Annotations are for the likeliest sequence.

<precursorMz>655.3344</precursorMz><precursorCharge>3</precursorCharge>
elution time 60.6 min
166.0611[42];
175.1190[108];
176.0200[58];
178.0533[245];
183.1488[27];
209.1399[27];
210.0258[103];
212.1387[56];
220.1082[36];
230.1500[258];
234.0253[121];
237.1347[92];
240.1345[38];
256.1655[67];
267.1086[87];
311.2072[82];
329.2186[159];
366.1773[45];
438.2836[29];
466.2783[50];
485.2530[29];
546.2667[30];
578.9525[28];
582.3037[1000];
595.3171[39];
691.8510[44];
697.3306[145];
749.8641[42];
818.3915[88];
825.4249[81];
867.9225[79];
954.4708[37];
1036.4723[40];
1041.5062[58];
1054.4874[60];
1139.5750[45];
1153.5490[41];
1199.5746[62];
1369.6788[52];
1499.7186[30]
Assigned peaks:
- y1, 175.1190
- internal-VH-CO, 209.1399
- b2-H2O, 212.1387
- b2, 230.1500
- internal-VH, 237.1347
- internal-HE, 267.1086
- b3-H2O, 311.2072
- b3, 329.2186
- internal-VHE, 366.1773
- a4, 438.2836
- b4, 466.2783
- y3, 485.2530
- y15^3+, 578.9525
- y4, 582.3037
- b5, 595.3171
- b13^2+, 691.8510
- y5, 697.3306
- y13^2+, 749.8641
- y14^2+, 818.3915
- y6, 825.4249
- y15^2+, 867.9225
- y7, 954.4708
- y8, 1041.5062
- b11, 1139.5750
- y10, 1199.5746
- y12, 1369.6788
Ranking:
- TKVHEGLGTSEKDPYFR | 0.99
Calculated mass: 1962.9799 Da; Protein match: Uncharacterized protein (LtaPh_2706400, A0A640KK59); Residues: 79-95; Neutral mass: 1962.981 Da

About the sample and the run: Species listed for the study: Leishmania tarentolae and Trypanosoma cruzi cruzi. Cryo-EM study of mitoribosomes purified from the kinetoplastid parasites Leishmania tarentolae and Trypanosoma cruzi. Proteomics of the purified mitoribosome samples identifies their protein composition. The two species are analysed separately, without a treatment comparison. Digestion of the proteins employed trypsin. Data were collected with HCD fragmentation on Q Exactive.